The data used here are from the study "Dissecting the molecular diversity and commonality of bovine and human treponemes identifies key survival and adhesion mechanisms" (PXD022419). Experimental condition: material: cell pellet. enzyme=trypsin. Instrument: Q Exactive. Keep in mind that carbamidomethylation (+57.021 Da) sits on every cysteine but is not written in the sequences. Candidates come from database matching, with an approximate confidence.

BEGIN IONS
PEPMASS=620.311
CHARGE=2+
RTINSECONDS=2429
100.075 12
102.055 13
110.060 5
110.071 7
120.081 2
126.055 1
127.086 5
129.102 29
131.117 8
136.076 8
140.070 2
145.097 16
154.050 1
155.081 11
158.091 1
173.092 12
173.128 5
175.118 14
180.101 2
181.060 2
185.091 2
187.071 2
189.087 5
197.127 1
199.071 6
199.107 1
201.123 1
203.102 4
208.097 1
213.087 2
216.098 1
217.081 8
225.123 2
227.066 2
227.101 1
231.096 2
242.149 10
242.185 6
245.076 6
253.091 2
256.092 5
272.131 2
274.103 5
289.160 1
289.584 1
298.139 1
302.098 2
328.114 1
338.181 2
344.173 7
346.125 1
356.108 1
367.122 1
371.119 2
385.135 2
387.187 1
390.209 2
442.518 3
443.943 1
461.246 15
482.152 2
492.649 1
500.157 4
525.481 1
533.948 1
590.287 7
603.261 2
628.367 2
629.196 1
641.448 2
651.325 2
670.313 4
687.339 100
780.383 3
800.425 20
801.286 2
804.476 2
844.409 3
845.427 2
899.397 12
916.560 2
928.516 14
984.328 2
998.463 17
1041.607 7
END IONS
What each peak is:
| m/z | ion |
|---|---|
| 175.12 | y1 |
| 338.18 | y2 |
| 899.40 | y8 |
| 998.46 | y9 |
| 242.15 | b2 |
| 158.09 | y1-17 |
| 225.12 | b2-17 |
| 136.08 | immonium Y |
Best candidate: LQVGSATNMYR
Reliability: fairly high, 90%
Lower-ranked matches: n/a
Modified residues: none
Calculated mass: 1238.6078 Da
Source protein: Selenium metabolism protein YedF (HMPREF9195_00115, A0AA87TG10)
Position in protein: 177-187
Measured neutral mass: 1238.607 Da